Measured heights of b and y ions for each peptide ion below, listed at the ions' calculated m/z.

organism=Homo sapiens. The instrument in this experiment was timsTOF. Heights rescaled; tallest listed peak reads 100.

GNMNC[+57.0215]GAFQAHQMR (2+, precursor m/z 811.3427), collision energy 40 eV
642.314 100 (y5+)
705.244 86 (b7+)
917.441 72 (y7+)
770.373 69 (y6+)
1045.500 67 (y9+)
434.218 64 (y3+)
571.277 63 (y4+)
1205.530 55 (y10+)
988.478 12 (y8+)

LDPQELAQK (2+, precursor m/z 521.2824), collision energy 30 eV
813.446 100 (y7+)
459.293 83 (y4+)
454.230 59 (b4+)
716.394 53 (y6+)
928.473 51 (y8+)
583.272 37 (b5+)
588.335 25 (y5+)
275.171 7 (y2+)

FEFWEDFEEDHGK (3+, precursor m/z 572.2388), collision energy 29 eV
719.799 100 (y11++)
646.265 54 (y10++)
585.263 51 (y5+)
553.225 38 (y9++)
861.374 38 (y7+)
714.305 34 (y6+)
277.118 24 (b2+)
1105.443 18 (y9+)
854.336 7 (b6+)
976.401 7 (y8+)

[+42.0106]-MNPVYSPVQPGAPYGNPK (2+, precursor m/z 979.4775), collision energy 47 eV
484.222 100 (b4+)
1028.516 90 (y10+)
244.166 76 (y2+)
1311.669 71 (y13+)
675.346 69 (y6+)
734.318 65 (b6+)
385.154 56 (b3+)
900.457 49 (y9+)
647.286 38 (b5+)
1224.637 19 (y12+)